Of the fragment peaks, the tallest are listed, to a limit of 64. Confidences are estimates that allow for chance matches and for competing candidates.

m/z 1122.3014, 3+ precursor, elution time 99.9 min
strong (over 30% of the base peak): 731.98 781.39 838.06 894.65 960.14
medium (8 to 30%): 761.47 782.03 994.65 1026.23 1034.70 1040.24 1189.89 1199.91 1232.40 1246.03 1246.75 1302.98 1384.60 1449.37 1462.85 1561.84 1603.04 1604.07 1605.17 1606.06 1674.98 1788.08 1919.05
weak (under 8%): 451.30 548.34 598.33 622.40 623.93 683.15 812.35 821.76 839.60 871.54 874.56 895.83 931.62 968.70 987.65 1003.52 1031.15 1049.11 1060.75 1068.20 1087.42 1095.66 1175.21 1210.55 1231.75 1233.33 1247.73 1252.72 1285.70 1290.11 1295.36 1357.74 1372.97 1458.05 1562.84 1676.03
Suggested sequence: (tmtpro)-ENLQLNQETEAIK(tmtpro)EELLYFK(tmtpro)
Conf.: highly likely
Competing matches: none
Modified residues: a TMTpro tag on the N-terminus, a TMTpro tag on K13 and a TMTpro tag on K20; Monoisotopic mass: 3363.8748 Da; Intensity explained: 16%; Bonds covered: 11 of 19; Taxon: Homo sapiens; Observed mass: 3363.882 Da; Residues the ladder does not order: E1-N2, L3-L5, Q7-E10, A11-I12
Peak identities:
b17^2	1302.98
b16^2 or y7	1246.03
y15^2	1232.40
b18^2	1384.60
y3	761.47
b15^2	1189.89
y14^2	1175.21
b13^2	1060.75
y4	874.56
y1	451.30
y2	598.33
y8^2	839.60
y10^2	931.62
b2	548.34
b9-17	1357.74
y5	987.65

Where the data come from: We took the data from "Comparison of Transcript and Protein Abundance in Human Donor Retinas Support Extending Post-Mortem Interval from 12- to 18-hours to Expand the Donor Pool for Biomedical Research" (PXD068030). Species of origin: Homo sapiens. Sample details: material: retina (macular punch inferior to fovea); mixed in multiplex: post-mortem interval 12 h and 18 h, 7 donors; fraction: high pH fraction 29% acetonitrile. The protease used was trypsin. Instrument = Orbitrap Eclipse; fragmentation = CID. Fragment tolerance: 0.5 m/z.